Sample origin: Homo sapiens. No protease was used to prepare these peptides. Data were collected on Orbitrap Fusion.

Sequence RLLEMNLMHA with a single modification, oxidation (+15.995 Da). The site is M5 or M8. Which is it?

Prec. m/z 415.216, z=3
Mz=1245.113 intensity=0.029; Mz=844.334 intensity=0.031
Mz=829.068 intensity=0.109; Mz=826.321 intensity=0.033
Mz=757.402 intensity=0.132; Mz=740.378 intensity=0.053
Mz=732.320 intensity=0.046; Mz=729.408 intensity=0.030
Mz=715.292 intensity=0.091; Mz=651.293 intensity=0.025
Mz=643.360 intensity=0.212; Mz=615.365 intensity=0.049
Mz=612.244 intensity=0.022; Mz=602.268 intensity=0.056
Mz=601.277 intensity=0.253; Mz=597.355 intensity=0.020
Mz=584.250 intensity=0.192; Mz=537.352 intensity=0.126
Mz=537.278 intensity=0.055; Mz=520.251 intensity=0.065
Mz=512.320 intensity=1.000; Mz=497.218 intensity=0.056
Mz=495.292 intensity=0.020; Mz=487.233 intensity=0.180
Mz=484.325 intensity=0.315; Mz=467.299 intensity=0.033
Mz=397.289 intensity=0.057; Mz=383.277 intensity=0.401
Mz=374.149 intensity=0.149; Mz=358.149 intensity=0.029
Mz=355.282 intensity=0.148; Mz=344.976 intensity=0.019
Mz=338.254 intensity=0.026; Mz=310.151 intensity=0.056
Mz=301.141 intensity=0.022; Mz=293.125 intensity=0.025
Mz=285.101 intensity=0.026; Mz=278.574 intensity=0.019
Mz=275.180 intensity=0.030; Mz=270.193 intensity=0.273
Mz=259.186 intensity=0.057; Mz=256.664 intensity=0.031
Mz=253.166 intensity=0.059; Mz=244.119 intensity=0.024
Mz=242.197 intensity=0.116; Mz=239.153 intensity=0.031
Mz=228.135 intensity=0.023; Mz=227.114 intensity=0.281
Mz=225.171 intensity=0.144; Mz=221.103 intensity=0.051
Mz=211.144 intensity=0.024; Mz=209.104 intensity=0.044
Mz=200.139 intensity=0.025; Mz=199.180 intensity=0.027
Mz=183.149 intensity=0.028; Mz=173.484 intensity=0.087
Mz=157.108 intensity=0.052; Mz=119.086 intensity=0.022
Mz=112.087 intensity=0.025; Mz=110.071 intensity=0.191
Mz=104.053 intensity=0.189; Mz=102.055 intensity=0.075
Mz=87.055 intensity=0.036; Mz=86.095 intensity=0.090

The peptide is RLLEMNLM(ox)HA, with the modification on M8. A modification at M8 accounts for y4 at 487.233, y5 at 601.277 and b5 at 643.360, whereas one at M5 does not.

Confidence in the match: very high
Assigned peaks: {"y2 +HA": 227.114, "y3 +M(ox)": 374.149, "y4 +L": 487.233, "y4(2+)": 244.119, "y5 +N": 601.277, "y5(2+)": 301.141, "y6 +M": 732.320, "b2 +RL": 270.193, "b3 +L": 383.277, "b4 +E": 512.320, "b4(2+)": 256.664, "b5 +M": 643.360, "b6 +N": 757.402, "y2-H2O": 209.104, "y3-CH4SO": 310.151, "y5-CH4SO": 537.278, "y5-NH3": 584.250, "y6-NH3": 715.292, "y6-NH3(2+)": 358.149, "y7-NH3": 844.334, "b2-NH3": 253.166, "b4-NH3": 495.292, "b6-NH3": 740.378, "a2": 242.197, "a3": 355.282, "a4": 484.325, "a5": 615.365, "a6": 729.408, "internal-NL-CO": 200.139, "internal-NL": 228.135, "internal-M(ox)H": 285.101, "immonium L/I": 86.095, "immonium N": 87.055, "immonium E": 102.055, "immonium M": 104.053, "immonium H": 110.071, "immonium R-NH3": 112.087}